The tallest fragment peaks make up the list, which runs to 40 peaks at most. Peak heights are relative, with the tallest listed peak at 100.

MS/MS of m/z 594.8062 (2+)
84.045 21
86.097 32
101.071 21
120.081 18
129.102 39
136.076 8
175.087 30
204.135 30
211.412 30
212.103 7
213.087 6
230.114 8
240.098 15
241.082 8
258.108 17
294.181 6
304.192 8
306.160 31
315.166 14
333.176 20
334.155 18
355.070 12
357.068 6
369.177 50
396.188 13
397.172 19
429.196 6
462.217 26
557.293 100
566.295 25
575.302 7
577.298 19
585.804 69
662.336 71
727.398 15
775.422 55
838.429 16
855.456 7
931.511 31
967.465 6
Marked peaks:
y5	557.29
y7	727.40
y8	855.46
b2	334.16
b3	462.22
y1-18	129.10
y8-17	838.43
a2	306.16
prec-18^2	585.80
int VPP	294.18
E-18 immonium	84.05
Q immonium	101.07
F immonium	120.08
Best match: FWQAVPPSEK
Confidence: 90%
Mods: none | Calculated monoisotopic mass: 1187.5975 Da | Precursor error: +0.3 ppm | Bonds covered: 3 of 9 | From protein: Ferredoxin-dependent glutamate synthase 2 (gltS, P55038) | Taxon: Synechocystis sp. | Precursor neutral mass: 1187.598 Da | Order not shown by the fragments: F1-W2, A4-V5, P6-K10

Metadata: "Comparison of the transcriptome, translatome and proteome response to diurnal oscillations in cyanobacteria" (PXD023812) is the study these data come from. Sample from Synechocystis sp. PCC 6803 substr. GT-I. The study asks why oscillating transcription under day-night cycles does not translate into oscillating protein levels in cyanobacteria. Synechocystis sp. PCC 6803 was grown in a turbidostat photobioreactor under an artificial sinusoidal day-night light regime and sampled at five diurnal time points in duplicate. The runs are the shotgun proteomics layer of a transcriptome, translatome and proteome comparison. Sample details: strain: PCC 6803 substrain GT-I; material: cells; medium: BG-11; setting: turbidostat photobioreactor, artificial day-night light regime, 7% CO2. Peptides were generated by digestion with trypsin. Fragmentation: HCD; instrument: Q Exactive HF.